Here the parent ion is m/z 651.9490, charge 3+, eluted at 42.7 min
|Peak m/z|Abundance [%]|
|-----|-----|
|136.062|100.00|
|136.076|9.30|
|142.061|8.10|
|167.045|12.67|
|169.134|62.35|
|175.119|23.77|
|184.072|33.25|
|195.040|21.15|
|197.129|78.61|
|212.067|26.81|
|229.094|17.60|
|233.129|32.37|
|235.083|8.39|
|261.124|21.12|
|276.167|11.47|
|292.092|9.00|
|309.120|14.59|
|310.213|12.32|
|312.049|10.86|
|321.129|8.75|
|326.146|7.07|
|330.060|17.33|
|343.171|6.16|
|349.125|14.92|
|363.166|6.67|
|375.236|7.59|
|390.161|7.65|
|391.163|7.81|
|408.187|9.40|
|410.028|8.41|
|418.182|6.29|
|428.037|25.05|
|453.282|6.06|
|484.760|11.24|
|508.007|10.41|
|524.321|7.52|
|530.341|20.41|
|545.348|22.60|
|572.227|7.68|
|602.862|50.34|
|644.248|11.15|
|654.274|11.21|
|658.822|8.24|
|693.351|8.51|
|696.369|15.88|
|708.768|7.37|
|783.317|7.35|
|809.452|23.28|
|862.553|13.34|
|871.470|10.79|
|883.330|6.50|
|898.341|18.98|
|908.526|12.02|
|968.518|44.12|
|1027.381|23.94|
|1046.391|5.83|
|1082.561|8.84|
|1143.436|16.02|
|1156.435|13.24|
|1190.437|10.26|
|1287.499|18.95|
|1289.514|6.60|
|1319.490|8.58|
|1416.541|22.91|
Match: NNPVIPYEEDC[Glutathione]VTR
Match probability: 0.90
Competing matches: -
Chemical formula: C80H124N22O31S2 | Monoisotopic mass: 1952.8244 Da | Precursor error: +0.4 ppm
Labelled peaks: 136.08 immonium Y | 175.12 y1 | 212.07 b2-NH3 | 229.09 b2 | 276.17 y2 | 309.12 b3-NH3 | 310.21 internal PVI | 326.15 b3 | 375.24 y3 | 408.19 b4-NH3 | 708.77 y9^2+ | 783.32 y4 | 898.34 y5 | 1027.38 y6 | 1156.44 y7 | 1319.49 y8 | 1416.54 y9

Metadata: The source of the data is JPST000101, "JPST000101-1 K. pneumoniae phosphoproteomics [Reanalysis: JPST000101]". Source organism: Klebsiella pneumoniae. Recorded for this sample: extract: phosphopeptide enrichment. Proteins were proteolysed with trypsin. Instrument: TripleTOF 5600.